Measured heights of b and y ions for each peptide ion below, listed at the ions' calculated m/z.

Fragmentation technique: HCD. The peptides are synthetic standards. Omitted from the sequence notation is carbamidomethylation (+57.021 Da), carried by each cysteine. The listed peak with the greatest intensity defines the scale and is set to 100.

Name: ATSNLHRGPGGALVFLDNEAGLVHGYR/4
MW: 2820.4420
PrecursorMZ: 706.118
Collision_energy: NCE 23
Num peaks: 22
395.204 50 y3
401.222 25 y7^2
436.741 25 y8^2
532.263 75 y4
558.283 25 y10^2
560.286 25 b12^2
616.828 75 b13^2
631.331 75 y5
650.666 25 b19^3
666.363 100 b14^2
739.897 75 b15^2
745.873 50 y13^2
779.073 50 y22^3
795.407 25 y14^2
796.439 50 b16^2
801.437 100 y7
853.952 75 b17^2
872.474 50 y8
883.793 25 y25^3
910.974 50 b18^2
975.495 25 b19^2
1039.524 50 b21^2

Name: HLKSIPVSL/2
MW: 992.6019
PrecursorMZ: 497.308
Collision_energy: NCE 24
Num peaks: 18
110.071 9 imm H
132.102 12 y1
219.134 81 y2
251.150 18 b2
318.202 2 y3
338.711 10 b6^2
379.245 28 b3
388.245 100 b7^2
415.255 37 y4
431.761 77 b8^2
466.277 2 b4
528.339 1 y5
579.361 36 b5
676.414 3 b6
743.466 16 y7
775.482 64 b7
856.550 12 y8
862.515 7 b8

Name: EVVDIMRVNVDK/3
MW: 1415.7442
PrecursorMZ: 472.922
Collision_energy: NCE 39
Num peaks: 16
131.574 2 y2^2
147.113 100 y1
229.118 29 b2
262.140 58 y2
328.187 5 b3
361.208 11 y3
431.234 16 y7^2
475.251 7 y4
487.776 31 y8^2
545.290 39 y9^2
574.320 7 y5
594.824 8 y10^2
843.439 6 b7
861.461 31 y7
974.545 11 y8
1089.572 23 y9

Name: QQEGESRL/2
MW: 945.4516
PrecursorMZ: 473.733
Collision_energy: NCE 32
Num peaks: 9
132.102 4 y1
257.124 6 b2
288.203 9 y2
375.235 80 y3
408.186 69 b7^2
504.278 18 y4
561.299 96 y5
690.342 100 y6
818.400 8 y7